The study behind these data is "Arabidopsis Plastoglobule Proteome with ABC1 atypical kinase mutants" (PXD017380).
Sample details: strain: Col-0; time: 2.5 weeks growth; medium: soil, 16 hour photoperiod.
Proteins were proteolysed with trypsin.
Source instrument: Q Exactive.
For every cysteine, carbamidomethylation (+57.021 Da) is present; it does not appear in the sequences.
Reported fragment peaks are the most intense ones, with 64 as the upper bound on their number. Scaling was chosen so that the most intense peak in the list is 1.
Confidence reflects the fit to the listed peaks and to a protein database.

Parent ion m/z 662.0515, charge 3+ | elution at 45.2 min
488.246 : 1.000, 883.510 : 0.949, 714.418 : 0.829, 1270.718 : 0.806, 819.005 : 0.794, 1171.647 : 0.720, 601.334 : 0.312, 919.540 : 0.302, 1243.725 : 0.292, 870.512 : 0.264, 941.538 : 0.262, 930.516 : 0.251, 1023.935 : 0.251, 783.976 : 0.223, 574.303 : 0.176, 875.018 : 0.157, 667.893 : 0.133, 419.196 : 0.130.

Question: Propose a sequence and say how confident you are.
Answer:
  FAEALLREIAGVIIPSER: 0.99

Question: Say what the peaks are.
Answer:
y4: 488.246
y16^2: 883.510
y6: 714.418
b12: 1270.718
y15^2: 819.005
b11: 1171.647
y5: 601.334
y8: 870.512
y9: 941.538
b8: 930.516
b4: 419.196

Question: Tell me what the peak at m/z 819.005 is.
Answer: The ion y15^2 accounts for m/z 819.005: the last 15 residues (ALLREIAGVIIPSER), charge 2+.